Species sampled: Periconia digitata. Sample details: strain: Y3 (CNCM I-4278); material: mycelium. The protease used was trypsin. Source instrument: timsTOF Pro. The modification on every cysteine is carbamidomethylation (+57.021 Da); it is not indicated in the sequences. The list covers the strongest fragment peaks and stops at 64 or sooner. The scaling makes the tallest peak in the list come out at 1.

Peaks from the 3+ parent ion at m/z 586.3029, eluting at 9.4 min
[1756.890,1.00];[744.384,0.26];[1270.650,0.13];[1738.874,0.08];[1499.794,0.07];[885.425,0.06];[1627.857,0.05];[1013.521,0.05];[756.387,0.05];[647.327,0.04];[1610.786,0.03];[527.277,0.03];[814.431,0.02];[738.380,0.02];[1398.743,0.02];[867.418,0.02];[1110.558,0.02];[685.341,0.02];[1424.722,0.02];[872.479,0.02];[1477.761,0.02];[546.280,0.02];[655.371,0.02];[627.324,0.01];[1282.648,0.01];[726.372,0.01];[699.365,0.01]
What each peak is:
m/z 546.28: y6
m/z 647.33: y7
m/z 744.38: y8
m/z 872.48: y9
m/z 1270.65: y13
m/z 1398.74: y14
m/z 1499.79: y15
m/z 1627.86: y17
m/z 814.43: y17²⁺
m/z 685.34: b7
m/z 756.39: b8
m/z 885.43: b9
m/z 1013.52: b10
m/z 1110.56: b11
m/z 1282.65: b13
m/z 1424.72: b15
m/z 1610.79: b17
m/z 726.37: y8-H2O
m/z 627.32: y13-NH3²⁺
m/z 738.38: b8-H2O
m/z 867.42: b9-H2O
m/z 1477.76: b16-H2O
m/z 1756.89: parent
m/z 527.28: internal PTAEK
Peptide call: (+42.01)-SGATKPTAEKPTAAAADK (prob. 99%)
Molecular formula: C74H125N21O28 | Precursor mass error: -7.6 ppm | Bond coverage: 13 of 17 | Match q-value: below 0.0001 | Protein match: 26S proteasome complex subunit SEM1 (PDIGIT_LOCUS638, A0A9W4U1R8) | Neutral mass: 1755.887 Da